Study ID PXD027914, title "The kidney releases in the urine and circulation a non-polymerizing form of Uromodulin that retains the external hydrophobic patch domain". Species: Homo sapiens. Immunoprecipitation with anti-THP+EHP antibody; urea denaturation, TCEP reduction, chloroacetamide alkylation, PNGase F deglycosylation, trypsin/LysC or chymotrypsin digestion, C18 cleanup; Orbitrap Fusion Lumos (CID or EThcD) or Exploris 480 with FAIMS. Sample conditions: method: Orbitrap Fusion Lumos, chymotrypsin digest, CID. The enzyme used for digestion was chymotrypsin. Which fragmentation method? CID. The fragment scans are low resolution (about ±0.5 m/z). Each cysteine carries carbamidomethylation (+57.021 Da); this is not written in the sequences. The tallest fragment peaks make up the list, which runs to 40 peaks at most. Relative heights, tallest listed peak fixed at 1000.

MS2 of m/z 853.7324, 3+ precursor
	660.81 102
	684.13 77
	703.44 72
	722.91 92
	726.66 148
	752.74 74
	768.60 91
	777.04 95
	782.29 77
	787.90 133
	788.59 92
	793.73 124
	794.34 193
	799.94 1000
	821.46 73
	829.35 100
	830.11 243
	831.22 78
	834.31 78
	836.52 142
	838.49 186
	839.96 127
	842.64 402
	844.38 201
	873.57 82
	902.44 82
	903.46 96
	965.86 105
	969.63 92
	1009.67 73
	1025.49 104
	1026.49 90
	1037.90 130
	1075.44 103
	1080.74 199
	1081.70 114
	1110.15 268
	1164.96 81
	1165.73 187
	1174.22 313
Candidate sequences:
1. GRQGSGSGQSPGHGQRGSGSRQSPSY [very likely]
Formula: C100H159N41O39 | Error: +1.4 ppm | Share of listed intensity explained: 13% | Backbone bonds with an ion: 7 of 25 | Protein: Hornerin (HRNR, Q86YZ3)
Labelled peaks:
- 684.13: y13++
- 752.74: y14++
- 829.35: y16++
- 839.96: b18++
- 902.44: b10+
- 965.86: y19++
- 1025.49: y10+
- 1037.90: y21++